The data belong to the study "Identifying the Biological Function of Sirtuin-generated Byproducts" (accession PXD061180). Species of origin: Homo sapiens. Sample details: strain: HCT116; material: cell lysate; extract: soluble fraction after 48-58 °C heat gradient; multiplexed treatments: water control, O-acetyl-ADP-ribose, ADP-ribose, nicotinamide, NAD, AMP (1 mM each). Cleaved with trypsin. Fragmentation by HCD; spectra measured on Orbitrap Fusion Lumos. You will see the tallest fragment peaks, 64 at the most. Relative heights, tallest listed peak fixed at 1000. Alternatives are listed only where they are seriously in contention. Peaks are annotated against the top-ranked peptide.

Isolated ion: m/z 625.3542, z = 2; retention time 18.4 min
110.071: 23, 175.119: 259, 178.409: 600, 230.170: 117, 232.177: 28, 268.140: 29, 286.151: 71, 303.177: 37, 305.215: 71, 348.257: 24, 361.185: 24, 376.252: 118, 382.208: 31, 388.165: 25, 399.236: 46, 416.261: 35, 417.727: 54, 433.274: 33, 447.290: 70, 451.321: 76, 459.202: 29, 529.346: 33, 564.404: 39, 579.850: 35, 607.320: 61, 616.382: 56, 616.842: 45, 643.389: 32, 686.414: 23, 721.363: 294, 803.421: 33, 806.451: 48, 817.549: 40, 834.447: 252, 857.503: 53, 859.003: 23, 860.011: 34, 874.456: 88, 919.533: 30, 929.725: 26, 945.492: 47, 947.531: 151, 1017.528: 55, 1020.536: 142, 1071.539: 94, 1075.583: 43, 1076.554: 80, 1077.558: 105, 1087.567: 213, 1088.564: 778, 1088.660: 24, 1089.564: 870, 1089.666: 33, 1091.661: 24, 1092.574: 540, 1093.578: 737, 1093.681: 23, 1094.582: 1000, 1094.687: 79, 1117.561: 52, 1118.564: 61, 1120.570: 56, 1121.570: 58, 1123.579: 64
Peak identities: 175.119 = y1 | 286.151 = y2-NH3 | 303.177 = y2 | 305.215 = intact tag | 348.257 = a1 | 376.252 = b1 | 388.165 = int(C(cam)NL) | 399.236 = y3-NH3 | 416.261 = y3 | 447.290 = b2 | 459.202 = int(AC(cam)NL) | 529.346 = y4 | 607.320 = b3 | 616.842 = p-NH3^2+ | 643.389 = y5 | 721.363 = b4 | 803.421 = y6 | 806.451 = a5 | 834.447 = b5 | 874.456 = y7 | 919.533 = a6 | 947.531 = b6 | 1075.583 = b7
Best match: (tmtpro)-AAC(cam)NLLQR (confident)
Molecular formula: C46[13C]7H93N15[15N]2O15S; Calculated monoisotopic mass: 1248.6933 Da; Bonds covered: 7 of 7; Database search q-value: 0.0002; From protein: ATP-dependent 6-phosphofructokinase, platelet type (PFKP, Q01813); Species: Homo sapiens; Measured neutral mass: 1248.694 Da; Order taken from the database: none